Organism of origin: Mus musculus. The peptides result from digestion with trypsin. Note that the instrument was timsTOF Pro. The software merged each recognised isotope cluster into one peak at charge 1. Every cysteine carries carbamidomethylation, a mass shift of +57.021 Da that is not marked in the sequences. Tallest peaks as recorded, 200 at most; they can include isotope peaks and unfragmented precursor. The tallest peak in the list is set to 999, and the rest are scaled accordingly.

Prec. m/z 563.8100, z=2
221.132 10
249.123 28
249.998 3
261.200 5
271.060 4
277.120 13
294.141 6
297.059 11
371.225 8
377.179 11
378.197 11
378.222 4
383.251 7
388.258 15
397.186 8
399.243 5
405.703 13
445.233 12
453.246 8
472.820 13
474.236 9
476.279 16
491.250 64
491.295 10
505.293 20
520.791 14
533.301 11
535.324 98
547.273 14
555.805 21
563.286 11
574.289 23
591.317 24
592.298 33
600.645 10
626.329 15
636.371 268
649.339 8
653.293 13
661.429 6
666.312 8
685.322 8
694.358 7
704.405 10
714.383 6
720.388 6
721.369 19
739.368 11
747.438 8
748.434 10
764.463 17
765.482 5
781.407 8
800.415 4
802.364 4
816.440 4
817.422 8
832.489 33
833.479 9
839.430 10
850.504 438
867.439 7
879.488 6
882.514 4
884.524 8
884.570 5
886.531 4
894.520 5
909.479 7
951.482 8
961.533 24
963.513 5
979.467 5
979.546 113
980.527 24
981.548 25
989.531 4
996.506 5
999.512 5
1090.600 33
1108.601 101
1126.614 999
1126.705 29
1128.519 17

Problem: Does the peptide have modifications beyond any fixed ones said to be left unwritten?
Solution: Yes - hydroxyisobutyrylation on K3.

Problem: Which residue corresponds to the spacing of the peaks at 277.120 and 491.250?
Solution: The gap equals 214.130 and corresponds to lysine (K) with hydroxyisobutyrylation, which has a residue mass of 214.132.

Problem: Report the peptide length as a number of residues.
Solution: Residue count: 8.

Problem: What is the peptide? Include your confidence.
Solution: FEK[hydroxyisobutyryl]TFQLK (prob. 90%)

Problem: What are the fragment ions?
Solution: {"388.258": "y3+ +QLK", "535.324": "y4+ +F", "636.371": "y5+ +T", "850.504": "y6+ +K[hydroxyisobutyryl]", "979.546": "y7+ +E", "277.120": "b2+ +FE", "491.250": "b3+ +K[hydroxyisobutyryl]", "592.298": "b4+ +T", "739.368": "b5+ +F", "371.225": "y3-NH3+", "832.489": "y6-H2O+", "833.479": "y6-NH3+", "961.533": "y7-H2O+", "574.289": "b4-H2O+", "249.123": "a2+", "1126.614": "prec+", "445.233": "int EK[hydroxyisobutyryl]T", "591.317": "int K[hydroxyisobutyryl]TFQ"}